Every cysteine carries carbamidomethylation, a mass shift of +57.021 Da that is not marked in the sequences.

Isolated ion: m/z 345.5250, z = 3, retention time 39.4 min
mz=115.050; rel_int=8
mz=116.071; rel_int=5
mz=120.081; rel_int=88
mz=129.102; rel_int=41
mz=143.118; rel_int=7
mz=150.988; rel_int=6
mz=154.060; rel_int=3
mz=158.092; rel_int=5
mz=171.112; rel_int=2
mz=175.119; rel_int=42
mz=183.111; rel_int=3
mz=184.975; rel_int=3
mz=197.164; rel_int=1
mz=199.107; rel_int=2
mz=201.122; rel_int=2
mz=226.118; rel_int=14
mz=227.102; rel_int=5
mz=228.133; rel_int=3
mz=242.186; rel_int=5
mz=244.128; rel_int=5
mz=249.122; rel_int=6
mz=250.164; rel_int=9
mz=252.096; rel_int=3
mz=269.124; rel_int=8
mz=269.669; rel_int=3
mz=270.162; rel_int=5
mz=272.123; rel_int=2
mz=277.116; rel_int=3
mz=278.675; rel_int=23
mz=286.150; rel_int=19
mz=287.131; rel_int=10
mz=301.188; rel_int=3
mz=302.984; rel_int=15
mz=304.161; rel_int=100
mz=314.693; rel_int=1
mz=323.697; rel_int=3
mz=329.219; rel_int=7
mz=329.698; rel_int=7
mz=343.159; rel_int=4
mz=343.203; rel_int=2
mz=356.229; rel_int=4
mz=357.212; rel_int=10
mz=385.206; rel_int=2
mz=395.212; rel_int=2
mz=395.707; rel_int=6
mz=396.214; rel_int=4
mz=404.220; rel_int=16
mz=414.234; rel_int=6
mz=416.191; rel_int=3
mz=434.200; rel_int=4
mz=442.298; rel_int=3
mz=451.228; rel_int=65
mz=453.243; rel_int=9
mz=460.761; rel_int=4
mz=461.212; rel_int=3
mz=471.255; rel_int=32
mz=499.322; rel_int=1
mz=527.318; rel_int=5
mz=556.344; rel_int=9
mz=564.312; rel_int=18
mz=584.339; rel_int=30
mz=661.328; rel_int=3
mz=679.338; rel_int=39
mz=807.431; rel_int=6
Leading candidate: GGLKDLFER 99%
Mods: none
Elemental formula: C46H75N13O14
Monoisotopic mass: 1033.5556 Da
Precursor mass error: -2.4 ppm
Measured neutral mass: 1033.553 Da
Identified fragments:
ion	m/z
y2	304.161
imm. F	120.081
y3	451.228
y1	175.119
y5	679.338
b5	471.255
b6	584.339
y2-H2O	286.150
y4	564.312
y6^2	404.220
y3^2	226.118
int. LKD	357.212
y2-NH3	287.131
b5-H2O	453.243
a6	556.344
b2	115.050
int. GL-CO	143.118
y6-NH3^2	395.707
int. GLKD	414.234
y6	807.431
int. FE-CO	249.122
int. LK	242.186
int. KD	244.128
y1-NH3	158.092
y3-NH3	434.200
b4	356.229
y7^2	460.761
y5-H2O	661.328
int. FE	277.116
b3	228.133
y6-H2O^2	395.212
int. GL	171.112

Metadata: Sample organism: Homo sapiens. Cleaved with trypsin. Which fragmentation method? HCD.